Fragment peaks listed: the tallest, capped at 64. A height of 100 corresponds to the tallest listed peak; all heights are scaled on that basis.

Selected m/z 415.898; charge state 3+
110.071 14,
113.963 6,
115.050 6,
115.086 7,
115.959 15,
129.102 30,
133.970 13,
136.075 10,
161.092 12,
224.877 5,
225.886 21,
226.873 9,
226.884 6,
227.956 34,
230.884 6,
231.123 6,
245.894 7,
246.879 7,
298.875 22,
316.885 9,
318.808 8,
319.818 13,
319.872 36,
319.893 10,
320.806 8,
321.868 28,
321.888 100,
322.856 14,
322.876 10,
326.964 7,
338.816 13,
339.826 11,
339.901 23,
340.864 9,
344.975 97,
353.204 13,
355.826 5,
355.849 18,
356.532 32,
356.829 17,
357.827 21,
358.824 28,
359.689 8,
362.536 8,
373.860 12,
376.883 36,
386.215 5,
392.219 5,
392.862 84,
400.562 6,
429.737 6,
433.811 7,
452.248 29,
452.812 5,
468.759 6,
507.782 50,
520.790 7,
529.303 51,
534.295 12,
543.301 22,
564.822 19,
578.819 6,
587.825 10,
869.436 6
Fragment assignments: 115.050 is b2+, 136.075 is immonium Y, 161.092 is y2+, 359.689 is b7++, 507.782 is b10++, 529.303 is y10-NH3++, 534.295 is b11-H2O++, 543.301 is b11++, 578.819 is b12++, 869.436 is b9-NH3+
Rank 1: GGGYRARPAKAAA
Match confidence: fairly confident
Could also be: -
PTMs: none | Elemental formula: C53H88N20O15 | Bond coverage: 5 of 12 | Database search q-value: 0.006 | Protein match: Fibrinogen beta chain (FGB, P02675) | Residues: 68-80 | Protein's organism: Homo sapiens | Measured neutral mass: 1244.672 Da | Order not shown by the fragments: G3-R7, P8-K10

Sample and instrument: organism=Homo sapiens. HLA class I (W6/32) and class II (Tü39, L243) peptide complexes immunoaffinity purified from tissue; peptides analysed by reversed-phase nanoLC-MS/MS on LTQ Orbitrap, five technical replicates per sample; Proteome Discoverer search, unspecific cleavage, 5% FDR. Recorded for this sample: material: tumor tissue; clinical group: clear cell renal cell carcinoma; extract: HLA class II peptides (Tü39 and L243 immunoprecipitation). Keep in mind that nobody digested this sample with a protease before measuring it. Precursors were fragmented using HCD; instrument: LTQ Orbitrap.